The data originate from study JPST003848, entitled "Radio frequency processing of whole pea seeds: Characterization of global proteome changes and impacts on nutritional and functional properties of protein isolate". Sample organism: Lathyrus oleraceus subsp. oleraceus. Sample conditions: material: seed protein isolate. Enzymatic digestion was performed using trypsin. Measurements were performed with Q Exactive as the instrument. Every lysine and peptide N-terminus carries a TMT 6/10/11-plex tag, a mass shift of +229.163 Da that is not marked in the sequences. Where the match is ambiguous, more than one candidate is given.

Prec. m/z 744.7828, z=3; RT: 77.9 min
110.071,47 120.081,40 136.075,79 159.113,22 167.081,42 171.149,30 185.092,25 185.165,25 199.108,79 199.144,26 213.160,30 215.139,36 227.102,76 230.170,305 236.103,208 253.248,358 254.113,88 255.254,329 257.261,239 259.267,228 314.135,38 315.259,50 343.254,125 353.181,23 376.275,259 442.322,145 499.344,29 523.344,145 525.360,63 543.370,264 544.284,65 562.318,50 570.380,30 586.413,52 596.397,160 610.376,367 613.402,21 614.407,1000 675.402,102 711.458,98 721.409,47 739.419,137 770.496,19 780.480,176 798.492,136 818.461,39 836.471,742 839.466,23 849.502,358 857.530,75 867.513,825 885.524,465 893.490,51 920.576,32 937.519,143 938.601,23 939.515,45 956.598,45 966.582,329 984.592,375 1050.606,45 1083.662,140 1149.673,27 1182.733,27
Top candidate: IVTAPSSVVVLTPESFK (confidence 0.99)
Modified residues: only the fixed ones
Calculated monoisotopic mass: 2231.3183 Da
Mass error: +3.7 ppm
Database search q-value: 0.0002
Source protein: protein disulfide-isomerase (KIW84_064444, A0A9D4WBQ9)
Position in protein: 140-156
Protein's organism: Pisum sativum
Identified fragments: 614.407 is b(4), 867.513 is b(7)-H2O, 836.471 is y(5), 885.524 is b(7), 984.592 is b(8), 610.376 is y(3), 966.582 is b(8)-H2O, 230.170 is intact tag, 543.370 is b(3), 376.275 is y(1), 780.480 is b(6)-H2O, 596.397 is b(4)-H2O, 442.322 is b(2), 523.344 is y(2), 937.519 is y(6), 1083.662 is b(9), 739.419 is y(4), 798.492 is b(6), 343.254 is b(1), 711.458 is b(5), 199.108 is int TP, 227.102 is int PE, 857.530 is a(7), 525.360 is b(3)-H2O, 586.413 is a(4), 315.259 is a(1), 721.409 is y(4)-H2O, 956.598 is a(8), 1050.606 is y(7), 167.081 is int PS-H2O, 120.081 is imm F, 818.461 is y(5)-H2O, 314.135 is int PES, 215.139 is int LT, 213.160 is int VL, 171.149 is int VV-CO, 1149.673 is y(8), 1182.733 is b(10), 199.144 is int VV, 185.165 is int VL-CO, 185.092 is int PS, 770.496 is a(6)